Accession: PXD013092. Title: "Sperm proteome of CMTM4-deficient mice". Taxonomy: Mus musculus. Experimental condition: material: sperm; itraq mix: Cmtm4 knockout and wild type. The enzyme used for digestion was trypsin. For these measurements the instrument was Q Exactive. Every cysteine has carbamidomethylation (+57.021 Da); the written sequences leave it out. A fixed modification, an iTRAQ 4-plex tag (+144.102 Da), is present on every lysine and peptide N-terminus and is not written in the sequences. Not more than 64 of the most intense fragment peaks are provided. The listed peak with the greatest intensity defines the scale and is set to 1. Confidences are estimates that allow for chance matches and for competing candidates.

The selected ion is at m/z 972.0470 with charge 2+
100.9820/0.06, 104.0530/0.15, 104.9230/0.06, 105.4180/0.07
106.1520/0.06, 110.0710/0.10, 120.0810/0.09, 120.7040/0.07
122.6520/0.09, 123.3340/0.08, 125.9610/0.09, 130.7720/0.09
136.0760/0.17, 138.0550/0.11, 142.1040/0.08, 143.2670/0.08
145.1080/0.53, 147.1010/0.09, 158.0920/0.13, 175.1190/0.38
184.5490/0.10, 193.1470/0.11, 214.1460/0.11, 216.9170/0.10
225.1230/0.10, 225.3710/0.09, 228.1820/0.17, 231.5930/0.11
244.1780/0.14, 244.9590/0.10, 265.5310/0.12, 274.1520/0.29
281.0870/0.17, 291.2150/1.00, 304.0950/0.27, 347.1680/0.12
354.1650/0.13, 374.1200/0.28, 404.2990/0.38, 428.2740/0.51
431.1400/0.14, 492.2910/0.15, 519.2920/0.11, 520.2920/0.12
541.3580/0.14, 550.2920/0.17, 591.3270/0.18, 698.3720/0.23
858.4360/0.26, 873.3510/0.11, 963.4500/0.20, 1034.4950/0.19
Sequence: VFEANEEALGVVLHK 0.99
PTMs: only the fixed ones
Chemical formula: C83[13C]6H143N21[15N]2O25
Intensity explained: 37%
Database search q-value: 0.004
Protein's organism: Mus musculus
Precursor neutral mass: 1942.079 Da
Order not fixed by the main ion series: F2-E3, N5-E7, L9-V12
Annotated peaks: immonium H at 110.07, immonium F at 120.08, cleaved tag at 145.11, b1+ at 244.18, y1+ at 291.22, y2+ at 428.27, a3+ at 492.29, b3+ at 520.29, y3+ at 541.36, b4+ at 591.33, b7+ at 963.45, b8+ at 1034.50